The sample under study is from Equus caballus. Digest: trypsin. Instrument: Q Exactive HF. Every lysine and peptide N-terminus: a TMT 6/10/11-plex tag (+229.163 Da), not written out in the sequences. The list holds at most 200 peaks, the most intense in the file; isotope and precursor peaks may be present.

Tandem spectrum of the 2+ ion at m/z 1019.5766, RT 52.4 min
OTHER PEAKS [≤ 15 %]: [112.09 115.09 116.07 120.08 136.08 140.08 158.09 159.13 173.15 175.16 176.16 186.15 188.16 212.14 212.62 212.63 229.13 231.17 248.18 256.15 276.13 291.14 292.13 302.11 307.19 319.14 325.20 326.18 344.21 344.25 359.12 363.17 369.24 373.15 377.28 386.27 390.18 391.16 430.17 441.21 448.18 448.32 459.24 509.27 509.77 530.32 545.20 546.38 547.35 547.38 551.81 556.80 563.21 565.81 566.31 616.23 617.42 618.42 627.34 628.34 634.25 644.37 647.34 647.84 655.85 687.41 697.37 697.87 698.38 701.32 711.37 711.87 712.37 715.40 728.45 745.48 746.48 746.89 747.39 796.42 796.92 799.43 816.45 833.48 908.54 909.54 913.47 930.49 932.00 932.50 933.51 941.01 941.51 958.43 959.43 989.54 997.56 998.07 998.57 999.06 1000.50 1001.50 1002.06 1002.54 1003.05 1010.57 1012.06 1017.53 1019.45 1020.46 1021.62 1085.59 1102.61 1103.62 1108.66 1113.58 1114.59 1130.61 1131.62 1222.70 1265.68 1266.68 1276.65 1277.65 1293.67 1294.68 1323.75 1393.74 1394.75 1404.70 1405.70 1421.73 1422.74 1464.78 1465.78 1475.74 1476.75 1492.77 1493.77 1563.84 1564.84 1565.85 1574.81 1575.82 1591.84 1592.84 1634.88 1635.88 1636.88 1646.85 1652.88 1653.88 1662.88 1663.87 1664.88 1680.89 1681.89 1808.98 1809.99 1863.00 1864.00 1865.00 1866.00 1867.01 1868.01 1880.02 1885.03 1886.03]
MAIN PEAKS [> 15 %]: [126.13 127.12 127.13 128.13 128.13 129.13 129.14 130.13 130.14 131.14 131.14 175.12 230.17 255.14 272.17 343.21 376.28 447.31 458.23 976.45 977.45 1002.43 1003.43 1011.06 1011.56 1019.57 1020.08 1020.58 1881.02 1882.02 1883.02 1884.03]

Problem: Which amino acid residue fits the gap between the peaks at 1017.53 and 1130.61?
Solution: Measured gap 113.08 versus residue mass 113.08: a match to leucine or isoleucine (L/I).

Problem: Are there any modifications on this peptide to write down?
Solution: No.

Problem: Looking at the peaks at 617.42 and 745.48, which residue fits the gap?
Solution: Taking the difference yields 128.06, in agreement with glutamine (Q), residue mass 128.06.

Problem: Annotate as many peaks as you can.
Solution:
mz,ion
376.28,y1 +K
447.31,y2 +A
546.38,y3 +V
617.42,y4 +A
745.48,y5 +Q
908.54,y6 +Y
1021.62,y7 +L
1108.66,y8 +S
1222.70,y9 +N
1323.75,y10 +T
1652.88,y14
386.27,b1 +R
530.32,b3 +GS
644.37,b4 +N
715.40,b5 +A
816.45,b6 +T
930.49,b7 +N
1017.53,b8 +S
509.27,b8++
1130.61,b9 +L
565.81,b9++
1293.67,b10 +Y
647.34,b10++
1421.73,b11 +Q
711.37,b11++
1492.77,b12 +A
746.89,b12++
1591.84,b13 +V
796.42,b13++
1662.88,b14 +A
728.45,y5-NH3
1634.88,y14-H2O
627.34,b4-NH3
698.38,b5-NH3
799.43,b6-NH3
913.47,b7-NH3
1000.50,b8-NH3
1113.58,b9-NH3
556.80,b9-H2O++
1276.65,b10-NH3
1404.70,b11-NH3
1475.74,b12-NH3
1574.81,b13-NH3
687.41,a5
1102.61,a9
1265.68,a10
1393.74,a11
1464.78,a12
1563.84,a13
1010.57,p-H2O++
1011.06,p-NH3++
1019.57,p++
363.17,internal-YQA
112.09,immonium R-NH3
136.08,immonium Y
230.17,tag ion
126.13,reporter
127.12,reporter
127.13,reporter
128.13,reporter
128.13,reporter
129.13,reporter
129.14,reporter
130.13,reporter
130.14,reporter
131.14,reporter
131.14,reporter
231.17,tag ion isotope
377.28,y1 isotope
448.32,y2 isotope
509.77,b8++ isotope
547.38,y3 isotope
566.31,b9++ isotope
618.42,y4 isotope
628.34,b4-NH3 isotope
647.84,b10++ isotope
711.87,b11++ isotope
712.37,b11++ 2nd isotope
746.48,y5 isotope
747.39,b12++ isotope
796.92,b13++ isotope
909.54,y6 isotope
1001.50,b8-NH3 isotope
1011.56,p-NH3++ isotope
1012.06,p-NH3++ 2nd isotope
1020.08,p++ isotope
1020.58,p++ 2nd isotope
1103.62,a9 isotope
1114.59,b9-NH3 isotope
1131.62,b9 isotope
1266.68,a10 isotope
1277.65,b10-NH3 isotope
1294.68,b10 isotope
1394.75,a11 isotope
1405.70,b11-NH3 isotope
1422.74,b11 isotope
1465.78,a12 isotope
1476.75,b12-NH3 isotope
1493.77,b12 isotope
1564.84,a13 isotope
1565.85,a13 2nd isotope
1575.82,b13-NH3 isotope
1592.84,b13 isotope
1635.88,y14-H2O isotope
1636.88,y14-H2O 2nd isotope
1653.88,y14 isotope
1663.87,b14 isotope
1664.88,b14 2nd isotope

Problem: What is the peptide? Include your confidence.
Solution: RGSNATNSLYQAVAK (confidence 0.99)

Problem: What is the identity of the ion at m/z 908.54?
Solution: The peak at m/z 908.54 is assigned to y6, which represents the last 6 residues (YQAVAK), charge 1+.

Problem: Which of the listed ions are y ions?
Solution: y1, y2, y3, y4, y5, y6, y7, y8, y9, y10 and y14.

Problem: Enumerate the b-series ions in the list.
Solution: b1, b3, b4, b5, b6, b7, b8, b9, b10, b11, b12, b13 and b14.